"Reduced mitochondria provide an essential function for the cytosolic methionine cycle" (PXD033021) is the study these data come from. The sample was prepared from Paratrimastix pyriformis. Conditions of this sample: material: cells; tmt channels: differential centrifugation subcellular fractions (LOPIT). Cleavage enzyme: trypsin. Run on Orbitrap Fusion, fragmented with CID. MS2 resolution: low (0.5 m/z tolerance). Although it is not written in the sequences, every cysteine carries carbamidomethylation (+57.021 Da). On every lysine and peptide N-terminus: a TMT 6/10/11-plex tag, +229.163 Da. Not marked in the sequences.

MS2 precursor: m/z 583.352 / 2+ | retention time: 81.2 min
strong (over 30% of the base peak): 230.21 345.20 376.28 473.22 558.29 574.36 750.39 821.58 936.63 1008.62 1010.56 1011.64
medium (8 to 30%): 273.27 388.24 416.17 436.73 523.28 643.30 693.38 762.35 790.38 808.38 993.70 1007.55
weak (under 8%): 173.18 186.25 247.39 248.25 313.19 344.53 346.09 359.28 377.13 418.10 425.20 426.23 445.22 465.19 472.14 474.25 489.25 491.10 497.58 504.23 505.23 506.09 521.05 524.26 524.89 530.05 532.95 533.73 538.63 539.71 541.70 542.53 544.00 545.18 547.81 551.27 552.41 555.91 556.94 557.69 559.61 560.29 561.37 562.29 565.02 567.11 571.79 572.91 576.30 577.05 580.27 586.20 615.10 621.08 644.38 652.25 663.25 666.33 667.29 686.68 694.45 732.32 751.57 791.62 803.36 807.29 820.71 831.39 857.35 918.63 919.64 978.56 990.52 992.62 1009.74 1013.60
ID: DAGLGFK, probability 0.99
Modifications: only the fixed ones
Share of listed intensity explained: 48%
Order not shown by the fragments: none
Marked peaks: 345.20 is b1 | 376.28 is y1 | 377.13 is y1+i | 388.24 is a2 | 416.17 is b2 | 473.22 is b3 | 474.25 is b3+i | 523.28 is y2 | 524.26 is y2+i | 562.29 is y3-H2O | 574.36 is precursor-H2O^2 | 580.27 is y3 | 643.30 is b5 | 644.38 is b5+i | 693.38 is y4 | 694.45 is y4+i | 750.39 is y5 | 751.57 is y5+i | 762.35 is a6 | 790.38 is b6 | 821.58 is y6